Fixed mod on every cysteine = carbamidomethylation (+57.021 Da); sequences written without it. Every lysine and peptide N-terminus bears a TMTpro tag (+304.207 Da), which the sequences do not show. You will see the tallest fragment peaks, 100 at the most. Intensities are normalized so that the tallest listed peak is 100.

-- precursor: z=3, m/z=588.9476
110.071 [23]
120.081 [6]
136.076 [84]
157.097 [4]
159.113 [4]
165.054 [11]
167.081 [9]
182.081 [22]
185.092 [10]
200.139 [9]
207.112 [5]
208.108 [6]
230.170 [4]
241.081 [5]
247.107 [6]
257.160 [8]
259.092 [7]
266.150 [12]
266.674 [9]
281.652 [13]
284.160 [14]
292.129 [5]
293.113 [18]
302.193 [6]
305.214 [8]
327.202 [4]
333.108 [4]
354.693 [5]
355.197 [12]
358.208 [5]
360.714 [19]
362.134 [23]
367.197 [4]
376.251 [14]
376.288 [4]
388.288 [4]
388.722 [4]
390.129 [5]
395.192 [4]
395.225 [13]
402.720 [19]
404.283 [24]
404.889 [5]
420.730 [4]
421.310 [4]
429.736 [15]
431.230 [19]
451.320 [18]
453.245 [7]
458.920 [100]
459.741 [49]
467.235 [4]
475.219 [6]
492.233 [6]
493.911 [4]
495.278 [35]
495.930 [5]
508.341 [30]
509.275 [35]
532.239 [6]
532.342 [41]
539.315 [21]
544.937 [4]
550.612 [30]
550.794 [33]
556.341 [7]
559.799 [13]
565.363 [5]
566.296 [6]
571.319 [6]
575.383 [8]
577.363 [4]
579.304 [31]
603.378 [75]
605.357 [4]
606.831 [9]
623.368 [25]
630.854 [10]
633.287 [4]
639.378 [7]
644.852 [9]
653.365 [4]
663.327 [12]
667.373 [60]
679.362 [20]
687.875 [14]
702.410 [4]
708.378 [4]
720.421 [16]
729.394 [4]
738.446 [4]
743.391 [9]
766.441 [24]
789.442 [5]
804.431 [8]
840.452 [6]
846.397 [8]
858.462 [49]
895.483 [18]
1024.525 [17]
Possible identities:
1. AYQHGGVTGLS[Phospho]QY (0.75)
2. AYQHGGVT[Phospho]GLSQY (0.25)
The fragments leave the site open.
Species: Homo sapiens
Assignments (best match):
- 136.076: immonium Y
- 667.373: b3
- 459.741: b6^2+
- 509.275: b7^2+
- 550.794: b8-H2O^2+
- 579.304: b9-H2O^2+
- 110.071: immonium H
- 182.081: y1
- 539.315: b2
- 679.362: b11-H3PO4^2+
- 431.230: b5^2+
- 402.720: b4^2+
- 293.113: y2-NH3
- 376.251: b1
- 559.799: b8^2+
- 743.391: b12-H3PO4^2+
- 644.852: b10^2+
- 804.431: b4
- 305.214: whole tag
- 639.378: a3
- 292.129: y2-H2O

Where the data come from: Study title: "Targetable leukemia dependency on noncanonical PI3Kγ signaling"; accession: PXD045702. The sample is from Homo sapiens. Sample conditions: extract: phosphopeptide enrichment (Fe-NTA). Digestion of the proteins employed trypsin. Instrument used: Orbitrap Fusion Lumos. Fragmentation used: HCD.